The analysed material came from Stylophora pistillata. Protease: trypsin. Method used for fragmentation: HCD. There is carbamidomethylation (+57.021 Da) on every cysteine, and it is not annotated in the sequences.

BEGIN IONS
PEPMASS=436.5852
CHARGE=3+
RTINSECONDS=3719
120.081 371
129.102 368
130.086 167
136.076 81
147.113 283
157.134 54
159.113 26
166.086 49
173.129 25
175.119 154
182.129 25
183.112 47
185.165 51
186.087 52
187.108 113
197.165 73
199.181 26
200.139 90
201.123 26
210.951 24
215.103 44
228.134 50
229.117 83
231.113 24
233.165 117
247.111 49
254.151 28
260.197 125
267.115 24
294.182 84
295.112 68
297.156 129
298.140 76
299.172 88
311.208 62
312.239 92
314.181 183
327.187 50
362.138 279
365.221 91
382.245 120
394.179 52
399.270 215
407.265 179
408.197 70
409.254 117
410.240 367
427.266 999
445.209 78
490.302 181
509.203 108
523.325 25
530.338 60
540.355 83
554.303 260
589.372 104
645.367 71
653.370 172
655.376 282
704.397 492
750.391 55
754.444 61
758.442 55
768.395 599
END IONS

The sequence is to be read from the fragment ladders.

The precursor sits at m/z 436.5852 with charge 3+, so the neutral mass is 1306.734 Da.

y ions in order from the C-terminus, measured from water plus a proton (19.018):
y1 147.113: +128.095 = K
y2 260.197: +113.084 = L/I
y3 407.265: +147.068 = F
y4 554.303: +147.038 = M(+15.99)
y5 653.370: +99.067 = V
y6 768.395: +115.025 = D
Step from the final y ion to the whole peptide (MH+): 539.35 = a gap, left open

b-ion ladder, read starting at the N-terminus, from a single proton (1.007):
b2 200.139: +199.132 = perhaps A + K (order unknown)
b3 314.181: +114.042 = N
b4 427.266: +113.085 = L/I
b5 540.355: +113.089 = L/I
b6 655.376: +115.021 = D
b7 754.444: +99.068 = V

These steps get as far as <199.132>NLLDVM(ox)FLK, leaving the gaps open. Mass does not tell L from I, so L stands for either.

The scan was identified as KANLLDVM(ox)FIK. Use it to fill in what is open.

Gap 199.132 -> KA (199.132)
Total: 1306.732 Da calculated, 1306.734 Da from the precursor.

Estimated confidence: 99%
Identified fragments: 427.27 [b4], 768.40 [y6], 704.40 [y6-CH4SO], 120.08 [immonium F], 129.10 [y1-H2O], 410.24 [b4-NH3], 147.11 [y1], 655.38 [b6], 362.14 [int DVM(ox)], 554.30 [y4], 399.27 [a4], 314.18 [b3], 490.30 [y4-CH4SO], 407.27 [y3], 653.37 [y5], 130.09 [y1-NH3], 297.16 [b3-NH3], 260.20 [y2], 409.25 [b4-H2O], 187.11 [int DV-CO], 509.20 [int DVM(ox)F], 589.37 [y5-CH4SO], 200.14 [b2], 299.17 [int ANL], 540.36 [b5], 229.12 [int LD], 408.20 [int M(ox)FI], 295.11 [int M(ox)F], 754.44 [b7], 750.39 [y6-H2O], 394.18 [int VM(ox)F], 186.09 [int AN], 327.19 [y5(2+)], 228.13 [int NL], 247.11 [int VM(ox)], 183.11 [b2-NH3], 215.10 [int DV], 201.12 [int LD-CO], 182.13 [b2-H2O], 523.33 [b5-NH3], 267.12 [int M(ox)F-CO]